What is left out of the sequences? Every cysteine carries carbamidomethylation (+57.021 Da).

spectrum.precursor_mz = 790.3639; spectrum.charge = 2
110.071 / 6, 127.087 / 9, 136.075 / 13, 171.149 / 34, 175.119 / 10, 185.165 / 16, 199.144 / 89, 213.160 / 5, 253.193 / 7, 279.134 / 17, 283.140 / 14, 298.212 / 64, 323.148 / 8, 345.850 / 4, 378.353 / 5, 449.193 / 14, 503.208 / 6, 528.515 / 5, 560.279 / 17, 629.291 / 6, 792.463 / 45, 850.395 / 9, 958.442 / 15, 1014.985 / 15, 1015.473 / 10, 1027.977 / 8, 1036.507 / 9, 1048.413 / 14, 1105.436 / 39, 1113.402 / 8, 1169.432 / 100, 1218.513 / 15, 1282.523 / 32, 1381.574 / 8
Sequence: VVVLGGGDTAM[+15.9949]DCNR
Reliability: fairly confident, 90%
Elemental formula: C62H106N20O24S2 | Calculated monoisotopic mass: 1578.7130 Da | Bonds covered: 5 of 14 | Order not shown by the fragments: G5-D12, C13-N14
Peak assignments: 171.149 = a2, 175.119 = y1, 185.165 = int. VL-CO, 199.144 = b2, 213.160 = int. VL, 298.212 = b3, 449.193 = y3, 1048.413 = y10-CH4SO, 1105.436 = y11-CH4SO, 1169.432 = y11, 1218.513 = y12-CH4SO, 1282.523 = y12, 1381.574 = y13

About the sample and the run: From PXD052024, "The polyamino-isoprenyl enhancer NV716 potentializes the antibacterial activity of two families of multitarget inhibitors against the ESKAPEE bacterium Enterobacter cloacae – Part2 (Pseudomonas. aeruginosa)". Sample species: Pseudomonas aeruginosa BWHPSA046. Proteins were digested with trypsin. The instrument in this experiment was Q Exactive Plus. The software merged each recognised isotope cluster into one peak at charge 1.